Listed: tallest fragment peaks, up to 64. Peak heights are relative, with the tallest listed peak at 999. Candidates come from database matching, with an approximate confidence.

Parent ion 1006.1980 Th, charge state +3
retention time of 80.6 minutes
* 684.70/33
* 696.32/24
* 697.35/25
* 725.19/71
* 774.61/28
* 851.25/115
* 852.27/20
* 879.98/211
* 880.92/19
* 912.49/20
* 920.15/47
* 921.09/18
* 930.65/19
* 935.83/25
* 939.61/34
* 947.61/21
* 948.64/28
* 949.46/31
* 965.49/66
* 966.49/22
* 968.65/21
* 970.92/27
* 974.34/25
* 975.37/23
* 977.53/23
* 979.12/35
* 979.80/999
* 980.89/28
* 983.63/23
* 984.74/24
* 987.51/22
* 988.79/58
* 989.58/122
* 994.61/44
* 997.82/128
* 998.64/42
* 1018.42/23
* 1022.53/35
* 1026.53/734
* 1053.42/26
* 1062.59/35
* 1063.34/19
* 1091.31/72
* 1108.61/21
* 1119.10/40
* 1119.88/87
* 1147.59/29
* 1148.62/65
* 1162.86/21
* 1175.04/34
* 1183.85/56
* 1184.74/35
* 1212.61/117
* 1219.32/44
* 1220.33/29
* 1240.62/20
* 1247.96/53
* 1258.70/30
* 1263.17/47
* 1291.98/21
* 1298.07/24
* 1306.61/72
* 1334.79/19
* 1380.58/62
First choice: unassigned
Precursor neutral mass: 3015.572 Da

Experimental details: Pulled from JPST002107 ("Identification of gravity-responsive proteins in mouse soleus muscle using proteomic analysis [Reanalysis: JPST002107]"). Derived from Mus musculus. enzyme=trypsin. Instrument and fragmentation method: LTQ Orbitrap Elite, CID. Fragment m/z values are accurate only to about 0.5.